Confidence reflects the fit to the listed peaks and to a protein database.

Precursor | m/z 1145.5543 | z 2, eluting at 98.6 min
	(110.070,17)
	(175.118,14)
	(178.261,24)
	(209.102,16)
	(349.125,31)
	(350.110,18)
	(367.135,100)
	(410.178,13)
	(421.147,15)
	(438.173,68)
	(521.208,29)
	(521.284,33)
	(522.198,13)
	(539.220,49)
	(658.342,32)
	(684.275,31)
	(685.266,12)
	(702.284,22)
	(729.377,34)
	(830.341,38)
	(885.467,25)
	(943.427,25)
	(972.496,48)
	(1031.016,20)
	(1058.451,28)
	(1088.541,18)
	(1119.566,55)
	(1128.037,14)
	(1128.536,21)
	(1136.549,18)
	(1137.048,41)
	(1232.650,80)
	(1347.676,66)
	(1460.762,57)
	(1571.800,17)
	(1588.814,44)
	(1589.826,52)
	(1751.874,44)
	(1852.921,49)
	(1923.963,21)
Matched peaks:
* 175.118 = y1
* 521.284 = y5
* 658.342 = y6
* 729.377 = y7
* 885.467 = y9
* 972.496 = y10
* 1119.566 = y11
* 1232.650 = y12
* 1347.676 = y13
* 1460.762 = y14
* 1588.814 = y15
* 1751.874 = y16
* 1852.921 = y17
* 1923.963 = y18
* 1031.016 = y19 2+
* 367.135 = b3
* 438.173 = b4
* 539.220 = b5
* 702.284 = b6
* 830.341 = b7
* 943.427 = b8
* 1058.451 = b9
* 1571.800 = y15-NH3
* 349.125 = b3-H2O
* 350.110 = b3-NH3
* 421.147 = b4-NH3
* 521.208 = b5-H2O
* 522.198 = b5-NH3
* 684.275 = b6-H2O
* 410.178 = a4
* 1136.549 = prec-H2O 2+
* 1137.048 = prec-NH3 2+
* 209.102 = int(HA)
* 110.070 = immonium H
* 1589.826 = y15 iso1
Best candidate: DNHATYQLDLFSGVAHGFAAR
Confidence: secure, 99%
Next best: none
Chemical formula: C102H148N30O31
Intensity explained: 93%
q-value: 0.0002
Precursor neutral mass: 2289.094 Da
Order not fixed by the main ion series: D1-N2, G13-V14, G17-A20

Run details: Recorded for this sample: organism: Saccharomyces cerevisiae. Peptides were produced with trypsin as the protease. Ion dissociation was performed by HCD.